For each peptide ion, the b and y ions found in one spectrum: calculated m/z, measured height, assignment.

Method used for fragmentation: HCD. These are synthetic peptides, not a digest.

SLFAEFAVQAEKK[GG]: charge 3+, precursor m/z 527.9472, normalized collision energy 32
201.123, 0.84 = b2
261.156, 0.09 = y1
348.192, 0.10 = b3
359.198, 0.05 = y5^2
389.251, 0.51 = y2
408.732, 0.06 = y6^2
517.785, 0.09 = y8^2
518.293, 0.40 = y3
548.271, 0.11 = b5
589.330, 1.00 = y4
617.825, 0.06 = y10^2
691.359, 0.10 = y11^2
695.340, 0.08 = b6
717.389, 0.85 = y5
766.377, 0.12 = b7
816.457, 0.66 = y6
887.495, 0.59 = y7
1034.563, 0.34 = y8
1163.605, 0.16 = y9
1234.643, 0.05 = y10

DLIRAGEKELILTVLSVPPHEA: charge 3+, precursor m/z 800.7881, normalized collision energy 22
356.156, 0.02 = y3
453.209, 0.01 = y4
498.303, 0.02 = b4
550.262, 1.00 = y5
563.317, 0.04 = b10^2
619.859, 0.09 = b11^2
649.330, 0.09 = y6
676.401, 0.09 = b12^2
726.925, 0.08 = b13^2
736.362, 0.14 = y7
755.405, 0.03 = b7
776.459, 0.26 = b14^2
833.001, 0.18 = b15^2
849.446, 0.16 = y8
876.517, 0.15 = b16^2
926.051, 0.68 = b17^2
948.515, 0.04 = y9
1049.563, 0.04 = y10
1162.647, 0.02 = y11

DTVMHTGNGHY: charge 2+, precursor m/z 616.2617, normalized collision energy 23
182.081, 0.13 = y1
217.082, 0.13 = b2
316.150, 0.30 = b3
319.140, 0.07 = y2
376.162, 0.07 = y3
393.170, 0.20 = y7^2
447.191, 0.07 = b4
458.690, 0.35 = y8^2
490.204, 0.07 = y4
508.224, 0.35 = y9^2
525.725, 1.00 = b10^2
547.226, 0.22 = y5
558.748, 0.28 = y10^2
584.250, 0.22 = b5
648.274, 0.37 = y6
685.297, 0.13 = b6
785.333, 0.63 = y7
856.362, 0.04 = b8
913.383, 0.13 = b9
916.373, 0.39 = y8
1015.441, 0.11 = y9
1050.442, 0.04 = b10

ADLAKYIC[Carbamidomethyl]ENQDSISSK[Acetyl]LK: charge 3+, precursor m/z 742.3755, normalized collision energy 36
147.113, 0.19 = y1
187.071, 0.16 = b2
260.197, 0.22 = y2
300.155, 0.47 = b3
371.193, 0.18 = b4
430.302, 0.21 = y3
468.236, 0.02 = b8^2
499.287, 0.09 = b5
517.334, 0.32 = y4
604.366, 1.00 = y5
653.808, 0.02 = b11^2
662.351, 0.37 = b6
717.451, 0.27 = y6
775.435, 0.26 = b7
804.483, 0.51 = y7
919.509, 0.44 = y8
935.466, 0.09 = b8
1047.568, 0.07 = y9
1064.508, 0.07 = b9
1161.611, 0.06 = y10
1178.551, 0.02 = b10

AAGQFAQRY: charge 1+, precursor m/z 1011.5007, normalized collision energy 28
143.081, 0.06 = b2
200.103, 0.12 = b3
328.162, 0.29 = b4
338.182, 0.12 = y2
466.241, 0.15 = y3
475.230, 0.41 = b5
537.278, 0.15 = y4
546.267, 0.32 = b6
674.326, 0.27 = b7
684.346, 0.11 = y5
812.405, 0.06 = y6
830.427, 1.00 = b8
869.426, 0.10 = y7
940.464, 0.06 = y8

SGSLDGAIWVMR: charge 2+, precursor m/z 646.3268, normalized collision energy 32
145.061, 0.13 = b2
175.119, 0.16 = y1
232.093, 0.33 = b3
306.159, 0.12 = y2
345.177, 0.03 = b4
405.228, 0.14 = y3
460.204, 0.06 = b5
588.262, 0.04 = b7
591.307, 0.51 = y4
701.346, 0.02 = b8
704.391, 0.34 = y5
775.428, 0.15 = y6
832.450, 0.75 = y7
947.477, 1.00 = y8
1060.561, 0.15 = y9
1147.593, 0.04 = y10

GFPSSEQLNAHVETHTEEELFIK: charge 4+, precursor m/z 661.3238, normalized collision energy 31
147.113, 0.79 = y1
205.097, 0.44 = b2
260.197, 0.45 = y2
407.265, 0.24 = y3
504.766, 0.06 = y8^2
520.349, 0.16 = y4
537.939, 0.07 = y13^3
561.618, 0.07 = y14^3
573.295, 0.12 = y9^2
599.632, 0.11 = y15^3
623.819, 0.30 = y10^2
637.327, 0.10 = y16^3
649.392, 0.09 = y5
680.013, 0.12 = y17^3
688.341, 0.14 = y11^2
723.027, 0.12 = y18^3
737.875, 0.31 = y12^2
749.352, 0.06 = b14^2
752.038, 0.61 = y19^3
778.435, 0.22 = y6
781.048, 0.85 = y20^3
806.404, 0.42 = y13^2
813.399, 1.00 = y21^3
841.923, 0.24 = y14^2
868.405, 0.12 = b16^2
898.944, 0.56 = y15^2
907.477, 0.24 = y7
955.486, 0.46 = y16^2
960.442, 0.39 = b9
1008.525, 0.42 = y8
1019.516, 0.22 = y17^2
1084.037, 0.08 = y18^2
1127.553, 0.20 = y19^2
1171.069, 0.19 = y20^2
1246.631, 0.08 = y10
1375.674, 0.15 = y11
1474.742, 0.08 = y12

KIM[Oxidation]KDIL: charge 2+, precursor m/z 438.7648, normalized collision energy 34
132.102, 1.00 = y1
242.186, 0.22 = b2
245.186, 0.22 = y2
316.675, 0.78 = b5^2
373.217, 0.41 = b6^2
374.717, 0.07 = y6^2
389.222, 0.30 = b3
488.308, 0.33 = y4
517.317, 0.33 = b4
632.344, 1.00 = b5
635.343, 0.33 = y5
745.428, 0.30 = b6
748.427, 0.19 = y6

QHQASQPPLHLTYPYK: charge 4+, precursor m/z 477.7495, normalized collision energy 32
147.113, 0.21 = y1
197.595, 0.02 = b3^2
233.114, 0.02 = b4^2
266.125, 0.18 = b2
276.630, 0.06 = b5^2
310.176, 0.08 = y2
394.183, 0.20 = b3
407.229, 0.37 = y3
410.229, 0.07 = y10^3
461.245, 0.20 = y7^2
465.220, 0.15 = b4
517.787, 0.04 = y8^2
552.253, 0.14 = b5
566.313, 0.33 = y9^2
570.292, 0.10 = y4
614.840, 1.00 = y10^2
671.340, 0.14 = y5
680.311, 0.04 = b6
784.424, 0.12 = y6
921.483, 0.11 = y7
1034.567, 0.04 = y8
1131.620, 0.08 = y9